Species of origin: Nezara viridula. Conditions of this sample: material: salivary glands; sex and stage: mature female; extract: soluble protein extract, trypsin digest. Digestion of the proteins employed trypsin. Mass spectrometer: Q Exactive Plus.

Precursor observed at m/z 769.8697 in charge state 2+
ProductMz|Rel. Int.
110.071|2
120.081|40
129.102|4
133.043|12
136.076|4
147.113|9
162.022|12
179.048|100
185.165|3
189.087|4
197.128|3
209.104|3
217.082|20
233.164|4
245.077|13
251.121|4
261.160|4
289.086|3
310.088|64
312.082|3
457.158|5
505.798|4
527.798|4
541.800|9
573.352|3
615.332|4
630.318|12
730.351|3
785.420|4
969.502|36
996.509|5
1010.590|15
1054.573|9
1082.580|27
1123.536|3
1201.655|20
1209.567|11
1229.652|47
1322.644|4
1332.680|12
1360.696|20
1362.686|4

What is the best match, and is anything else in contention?
SELSGRPLELFMC[Carbamidomethyl], confident

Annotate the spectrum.
120.081 (F immonium); 133.043 (C(cam) immonium); 179.048 (y1); 189.087 (a2); 217.082 (b2); 233.164 (LF-CO internal); 261.160 (LF internal); 310.088 (y2); 457.158 (y3); 541.800 (b10^2); 615.332 (b11^2); 630.318 (b6); 969.502 (b9); 1082.580 (b10); 1201.655 (a11); 1209.567 (y10); 1229.652 (b11); 1322.644 (y11); 1360.696 (b12)